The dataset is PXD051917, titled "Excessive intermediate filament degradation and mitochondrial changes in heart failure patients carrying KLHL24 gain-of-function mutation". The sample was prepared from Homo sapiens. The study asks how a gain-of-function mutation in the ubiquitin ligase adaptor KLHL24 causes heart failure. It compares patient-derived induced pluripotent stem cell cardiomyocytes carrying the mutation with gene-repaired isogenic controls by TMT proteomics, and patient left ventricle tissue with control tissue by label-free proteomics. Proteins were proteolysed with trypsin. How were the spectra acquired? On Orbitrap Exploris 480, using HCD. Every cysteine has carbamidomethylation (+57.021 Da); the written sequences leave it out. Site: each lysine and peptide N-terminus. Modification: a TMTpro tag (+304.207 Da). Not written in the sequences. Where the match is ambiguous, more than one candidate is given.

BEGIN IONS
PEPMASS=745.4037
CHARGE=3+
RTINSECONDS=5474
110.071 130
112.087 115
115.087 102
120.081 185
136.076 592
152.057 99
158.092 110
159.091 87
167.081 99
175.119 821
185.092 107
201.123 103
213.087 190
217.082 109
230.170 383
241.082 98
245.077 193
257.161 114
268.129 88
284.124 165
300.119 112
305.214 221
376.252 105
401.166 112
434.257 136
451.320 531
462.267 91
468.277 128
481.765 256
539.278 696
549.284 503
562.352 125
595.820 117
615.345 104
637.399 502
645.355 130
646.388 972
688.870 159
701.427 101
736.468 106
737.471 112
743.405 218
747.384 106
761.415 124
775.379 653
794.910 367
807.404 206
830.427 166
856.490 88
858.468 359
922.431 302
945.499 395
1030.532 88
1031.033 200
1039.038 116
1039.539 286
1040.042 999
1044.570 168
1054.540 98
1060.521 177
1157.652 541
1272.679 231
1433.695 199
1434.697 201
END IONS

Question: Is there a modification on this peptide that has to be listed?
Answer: No, none.

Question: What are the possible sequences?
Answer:
  GSLREDDLVSPDALSTVR | 99%

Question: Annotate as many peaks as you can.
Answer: 112.087 [imm(R-NH3)], 158.092 [y1-NH3], 167.081 [int(SP-H2O)], 175.119 [y1], 185.092 [int(SP)], 201.123 [int(SL)], 213.087 [int(PD)], 217.082 [int(ED-CO)], 245.077 [int(ED)], 257.161 [y2-NH3], 284.124 [int(PDA)], 300.119 [int(SPD)], 305.214 [cleaved tag], 462.267 [y4], 481.765 [b6++], 539.278 [b7++], 562.352 [b3], 595.820 [b8++], 645.355 [b9++], 646.388 [y6], 688.870 [b10++], 701.427 [b4-NH3], 743.405 [y7-H2O], 761.415 [y7], 794.910 [b12++], 830.427 [b13++], 858.468 [y8], 945.499 [y9], 1044.570 [y10], 1060.521 [b7-NH3], 1157.652 [y11], 1272.679 [y12]

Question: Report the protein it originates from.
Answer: Paladin (PALD1, Q9ULE6), residues 482 to 499.

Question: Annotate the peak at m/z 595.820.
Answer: Ion b8++ is the peak at m/z 595.820: the first 8 residues (GSLREDDL), charge 2+.

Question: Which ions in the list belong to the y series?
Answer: y1, y4, y6, y7, y8, y9, y10, y11 and y12.